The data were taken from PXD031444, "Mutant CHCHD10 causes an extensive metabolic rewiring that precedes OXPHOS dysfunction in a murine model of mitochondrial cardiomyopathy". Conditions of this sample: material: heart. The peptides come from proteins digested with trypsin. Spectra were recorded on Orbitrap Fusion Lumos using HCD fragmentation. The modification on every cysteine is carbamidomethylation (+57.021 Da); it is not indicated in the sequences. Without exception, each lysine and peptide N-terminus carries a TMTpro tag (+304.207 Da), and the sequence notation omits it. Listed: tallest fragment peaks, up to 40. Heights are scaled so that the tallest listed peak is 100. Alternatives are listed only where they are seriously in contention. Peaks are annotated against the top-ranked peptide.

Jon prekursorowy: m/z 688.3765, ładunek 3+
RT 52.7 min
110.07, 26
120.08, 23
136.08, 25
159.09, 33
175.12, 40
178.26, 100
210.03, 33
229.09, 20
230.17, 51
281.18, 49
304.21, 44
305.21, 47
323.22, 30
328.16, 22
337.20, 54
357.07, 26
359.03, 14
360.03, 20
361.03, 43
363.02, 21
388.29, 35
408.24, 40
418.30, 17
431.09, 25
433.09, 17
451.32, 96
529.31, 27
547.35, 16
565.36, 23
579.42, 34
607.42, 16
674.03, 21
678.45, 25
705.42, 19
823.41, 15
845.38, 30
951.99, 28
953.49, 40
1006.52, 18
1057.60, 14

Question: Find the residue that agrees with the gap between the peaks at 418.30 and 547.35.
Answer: gap=129.05; residue=glutamate (E); residue mass=129.04

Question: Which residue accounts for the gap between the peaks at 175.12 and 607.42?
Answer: The residue mass of lysine (K) with a TMTpro tag is 432.30, which matches the gap of 432.30.

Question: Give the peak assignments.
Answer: 175.12 (y1 +R); 607.42 (y2 +K); 304.21 (y2^2+); 1057.60 (y6); 529.31 (y6^2+); 823.41 (y11^2+); 418.30 (b1 +I); 547.35 (b2 +E); 705.42 (b4 +GT); 1006.52 (b6 +WD); 136.08 (immonium Y); 159.09 (immonium W); 305.21 (cleaved tag)

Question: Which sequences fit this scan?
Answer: IEGTWDTAYDKR (very high, 99%)

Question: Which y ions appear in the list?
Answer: y1, y2, y6 and y11.

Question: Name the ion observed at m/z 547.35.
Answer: The ion b2 accounts for m/z 547.35: the first 2 residues (IE), charge 1+.

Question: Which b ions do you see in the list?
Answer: b1, b2, b4 and b6.